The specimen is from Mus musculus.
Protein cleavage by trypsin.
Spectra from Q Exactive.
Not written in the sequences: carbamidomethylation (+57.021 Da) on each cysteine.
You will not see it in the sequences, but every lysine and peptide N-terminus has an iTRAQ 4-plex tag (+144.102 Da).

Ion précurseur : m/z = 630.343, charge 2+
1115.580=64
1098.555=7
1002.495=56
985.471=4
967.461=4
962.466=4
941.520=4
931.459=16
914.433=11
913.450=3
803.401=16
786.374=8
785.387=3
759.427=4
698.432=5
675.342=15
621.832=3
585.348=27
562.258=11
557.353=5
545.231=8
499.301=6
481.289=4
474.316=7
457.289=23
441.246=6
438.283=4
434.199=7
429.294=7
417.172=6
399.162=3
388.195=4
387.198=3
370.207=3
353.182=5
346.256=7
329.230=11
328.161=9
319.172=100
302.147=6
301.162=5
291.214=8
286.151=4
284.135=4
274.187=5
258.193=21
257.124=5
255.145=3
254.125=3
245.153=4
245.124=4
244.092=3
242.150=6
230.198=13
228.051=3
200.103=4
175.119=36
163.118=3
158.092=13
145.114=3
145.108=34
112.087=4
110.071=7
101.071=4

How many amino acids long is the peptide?
The peptide is 10 residues long.

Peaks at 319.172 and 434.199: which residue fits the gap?
Difference 115.027, in line with aspartate (D) (residue mass 115.027).

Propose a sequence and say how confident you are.
LAQQIQDGSR 99%

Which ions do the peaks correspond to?
y1	175.119
y3	319.172
y4	434.199
y5	562.258
y6	675.342
y7	803.401
y8	931.459
y9	1002.495
b1	258.193
b2	329.230
b3	457.289
b4	585.348
b5	698.432
b7	941.520
y1-17	158.092
y2-17	245.124
y3-18	301.162
y3-17	302.147
y4-17	417.172
y5-17	545.231
y7-18	785.387
y7-17	786.374
y8-18	913.450
y8-17	914.433
y9-17	985.471
a1	230.198
a3	429.294
a4	557.353
precursor-17(2+)	621.832
internal AQ	200.103
internal QI	242.150
internal QD	244.092
internal QQ	257.124
internal AQQ	328.161
internal QQI	370.207
internal AQQI	441.246
immonium Q	101.071
immonium R-17	112.087
intact tag	145.108

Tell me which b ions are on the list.
b1, b2, b3, b4, b5 and b7.

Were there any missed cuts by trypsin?
There are none.